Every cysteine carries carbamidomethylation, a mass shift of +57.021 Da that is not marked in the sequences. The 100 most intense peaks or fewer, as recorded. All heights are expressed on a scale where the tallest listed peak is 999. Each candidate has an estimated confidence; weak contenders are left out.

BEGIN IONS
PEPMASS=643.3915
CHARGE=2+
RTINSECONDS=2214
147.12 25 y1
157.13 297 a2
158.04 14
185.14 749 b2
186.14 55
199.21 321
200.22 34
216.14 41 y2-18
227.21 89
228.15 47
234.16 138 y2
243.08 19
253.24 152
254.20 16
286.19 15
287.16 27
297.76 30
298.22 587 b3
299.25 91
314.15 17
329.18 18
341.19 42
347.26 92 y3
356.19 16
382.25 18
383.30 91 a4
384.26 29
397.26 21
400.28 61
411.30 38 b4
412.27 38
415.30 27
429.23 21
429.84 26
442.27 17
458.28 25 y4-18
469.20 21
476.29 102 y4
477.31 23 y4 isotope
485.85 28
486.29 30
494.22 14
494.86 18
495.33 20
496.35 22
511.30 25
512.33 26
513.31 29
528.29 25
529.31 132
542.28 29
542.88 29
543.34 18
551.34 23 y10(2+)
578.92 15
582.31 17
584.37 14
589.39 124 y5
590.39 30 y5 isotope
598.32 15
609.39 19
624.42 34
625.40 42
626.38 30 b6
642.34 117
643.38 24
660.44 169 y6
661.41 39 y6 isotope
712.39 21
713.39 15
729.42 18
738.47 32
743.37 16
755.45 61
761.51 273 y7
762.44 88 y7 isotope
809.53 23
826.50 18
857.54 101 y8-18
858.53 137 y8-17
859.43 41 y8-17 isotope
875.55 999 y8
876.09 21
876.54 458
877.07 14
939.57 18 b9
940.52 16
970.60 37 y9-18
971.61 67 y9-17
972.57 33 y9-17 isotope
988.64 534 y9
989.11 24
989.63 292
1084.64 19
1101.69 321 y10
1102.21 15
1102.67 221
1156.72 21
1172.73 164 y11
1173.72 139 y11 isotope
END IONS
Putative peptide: IALINTALEISK
Reliability: 99%
Modifications: none
Elemental formula: C58H104N14O18
Precursor error: +2.4 ppm
Source protein: Thermosome (Nmar_1792, A9A3Y8)
Species: Nitrosopumilus maritimus
Residues the ladder does not order: none

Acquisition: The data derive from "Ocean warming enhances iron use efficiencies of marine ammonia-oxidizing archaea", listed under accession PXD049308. Source organism: Nitrosopumilus maritimus SCM1. Experimental condition: strain: SCM1; material: whole cells; medium: trace metal clean medium with 1 mM ammonia. Proteolysis was carried out with trypsin. Spectra from Orbitrap Fusion. Fragment tolerance: 0.5 m/z.